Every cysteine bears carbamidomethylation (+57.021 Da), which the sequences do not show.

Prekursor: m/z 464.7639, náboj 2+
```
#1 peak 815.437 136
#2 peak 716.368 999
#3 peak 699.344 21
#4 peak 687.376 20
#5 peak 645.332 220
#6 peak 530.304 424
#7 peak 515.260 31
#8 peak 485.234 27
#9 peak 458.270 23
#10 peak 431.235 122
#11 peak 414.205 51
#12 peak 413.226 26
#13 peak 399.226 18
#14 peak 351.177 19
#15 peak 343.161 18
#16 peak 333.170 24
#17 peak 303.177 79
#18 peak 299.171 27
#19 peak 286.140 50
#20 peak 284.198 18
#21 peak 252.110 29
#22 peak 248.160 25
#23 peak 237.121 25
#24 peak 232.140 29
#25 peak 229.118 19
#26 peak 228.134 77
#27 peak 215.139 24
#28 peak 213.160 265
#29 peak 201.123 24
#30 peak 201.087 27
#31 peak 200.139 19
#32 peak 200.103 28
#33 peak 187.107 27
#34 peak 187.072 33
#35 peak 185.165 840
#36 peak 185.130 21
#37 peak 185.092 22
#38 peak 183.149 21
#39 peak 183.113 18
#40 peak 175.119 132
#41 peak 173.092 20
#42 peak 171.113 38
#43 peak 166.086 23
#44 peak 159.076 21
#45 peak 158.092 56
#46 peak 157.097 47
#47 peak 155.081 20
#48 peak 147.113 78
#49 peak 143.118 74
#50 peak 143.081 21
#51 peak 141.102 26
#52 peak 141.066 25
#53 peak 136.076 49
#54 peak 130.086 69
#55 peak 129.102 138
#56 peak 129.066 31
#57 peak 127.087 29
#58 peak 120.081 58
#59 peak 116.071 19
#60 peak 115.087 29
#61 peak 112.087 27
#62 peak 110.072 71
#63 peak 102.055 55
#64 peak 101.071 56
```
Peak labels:
- y1, 175.12
- y2, 232.14
- y3, 303.18
- y4, 431.24
- y5, 530.30
- y6, 645.33
- y7, 716.37
- y8, 815.44
- b2, 213.16
- b3, 284.20
- b4, 399.23
- y1-NH3, 158.09
- y4-H2O, 413.23
- y4-NH3, 414.21
- y7-NH3, 699.34
- a2, 185.17
- internal AG, 129.07
- internal VA-CO, 143.12
- internal AD-CO, 159.08
- internal VA, 171.11
- internal AD, 187.07
- internal QA, 200.10
- internal VQ-CO, 200.14
- internal VQ, 228.13
- internal VAD, 286.14
- internal VQA, 299.17
- internal DVQ, 343.16
- imm(Q), 101.07
- imm(R-NH3), 112.09
Proposed peptide: LVADVQAGR
Match confidence: 0.99
Next best: -
Mods: none
Bond coverage: 8 of 8
Taxon: Chlorella vulgaris

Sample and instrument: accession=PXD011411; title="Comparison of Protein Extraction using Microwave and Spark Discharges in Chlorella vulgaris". Sample: Chlorella vulgaris. Sample conditions: material: whole cells; treatment: spark discharge; extract: pellet; time: directly processed. Digestion was done with trypsin. The spectra come from Q Exactive, and fragmentation was by HCD.